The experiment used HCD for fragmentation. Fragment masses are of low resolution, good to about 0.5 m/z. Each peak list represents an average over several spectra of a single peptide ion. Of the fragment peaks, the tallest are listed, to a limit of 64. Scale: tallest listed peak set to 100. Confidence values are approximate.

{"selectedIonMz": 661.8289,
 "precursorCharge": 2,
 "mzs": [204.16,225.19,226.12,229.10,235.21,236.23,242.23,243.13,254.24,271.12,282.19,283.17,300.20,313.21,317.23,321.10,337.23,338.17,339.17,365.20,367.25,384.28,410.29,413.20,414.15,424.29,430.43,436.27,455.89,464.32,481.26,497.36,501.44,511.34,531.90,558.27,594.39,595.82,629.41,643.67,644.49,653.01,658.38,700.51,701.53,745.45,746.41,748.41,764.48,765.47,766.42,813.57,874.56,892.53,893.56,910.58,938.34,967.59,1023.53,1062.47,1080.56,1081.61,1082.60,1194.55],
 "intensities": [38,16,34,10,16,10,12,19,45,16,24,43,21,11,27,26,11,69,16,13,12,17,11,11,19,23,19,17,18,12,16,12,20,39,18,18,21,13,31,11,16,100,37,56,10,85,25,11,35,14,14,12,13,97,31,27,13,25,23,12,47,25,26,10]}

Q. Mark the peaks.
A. b2-H2O = 225.19 | b2-NH3 = 226.12 | b2 = 243.13 | b3-H2O = 282.19 | b3-NH3 = 283.17 | b3 = 300.20 | y3 = 367.25 | b4-H2O = 413.20 | b4-NH3 = 414.15 | y4 = 424.29 | y5 = 511.34 | prec-H2O++ = 653.01 | y6 = 658.38 | y7 = 745.45 | y7 13C = 746.41 | y8 = 892.53 | y8 13C = 893.56 | b9-H2O = 938.34 | y9 = 1023.53 | y10 = 1080.56 | y10 13C = 1081.61 | y11 = 1194.55

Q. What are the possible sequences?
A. QNGMFSFSGL(+6)TK
Assignment confidence: 99%

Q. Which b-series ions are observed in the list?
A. b2 and b3.

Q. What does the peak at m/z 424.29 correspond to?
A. Peak at m/z 424.29, assigned y4: the last 4 residues (GLTK), charge 1+.

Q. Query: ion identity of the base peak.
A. m/z 653.01 corresponds to prec-H2O++, i.e. the whole peptide after loss of water.